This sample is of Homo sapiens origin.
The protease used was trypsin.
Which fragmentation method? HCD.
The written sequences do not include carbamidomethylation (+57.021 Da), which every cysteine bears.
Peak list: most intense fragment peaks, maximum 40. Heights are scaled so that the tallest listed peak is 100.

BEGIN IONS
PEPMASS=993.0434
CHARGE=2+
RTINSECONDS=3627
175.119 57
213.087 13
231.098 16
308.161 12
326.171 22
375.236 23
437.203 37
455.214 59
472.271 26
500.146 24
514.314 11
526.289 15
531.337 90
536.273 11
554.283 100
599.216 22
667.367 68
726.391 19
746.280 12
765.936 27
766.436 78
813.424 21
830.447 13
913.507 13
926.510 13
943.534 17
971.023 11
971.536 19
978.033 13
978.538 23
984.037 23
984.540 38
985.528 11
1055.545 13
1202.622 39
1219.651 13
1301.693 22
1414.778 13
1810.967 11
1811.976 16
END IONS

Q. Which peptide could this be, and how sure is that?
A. (pyro)-QLTEVLVFELSPDRSLR 99%

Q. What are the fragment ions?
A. 554.283 (b5), 531.337 (y4), 766.436 (b7), 667.367 (b6), 455.214 (b4), 175.119 (y1), 1202.622 (y10-17), 984.540 (precursor-18^2 isotope), 437.203 (b4-18), 765.936 (y13^2), 472.271 (y8^2), 375.236 (y3), 984.037 (precursor-18^2), 1301.693 (y11-17), 326.171 (b3), 813.424 (y7-17), 726.391 (y6-17), 943.534 (y8), 1811.976 (b16 isotope), 231.098 (TE internal), 526.289 (a5), 1414.778 (y12-17), 926.510 (y8-17), 1055.545 (y9-17), 830.447 (y7), 1219.651 (y10), 913.507 (b8), 213.087 (PD internal), 308.161 (b3-18), 1810.967 (b16), 514.314 (y4-17), 536.273 (b5-18)

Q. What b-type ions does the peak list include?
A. b3, b4, b5, b6, b7, b8 and b16.

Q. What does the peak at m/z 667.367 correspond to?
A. The peak at m/z 667.367 comes from b6, that is, the first 6 residues (QLTEVL), charge 1+.

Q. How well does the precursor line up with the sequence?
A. With a calculated m/z of 993.0387, the error comes to +4.7 ppm.

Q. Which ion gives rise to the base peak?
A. The signal at m/z 554.283 is annotated b5: the first 5 residues (QLTEV), charge 1+.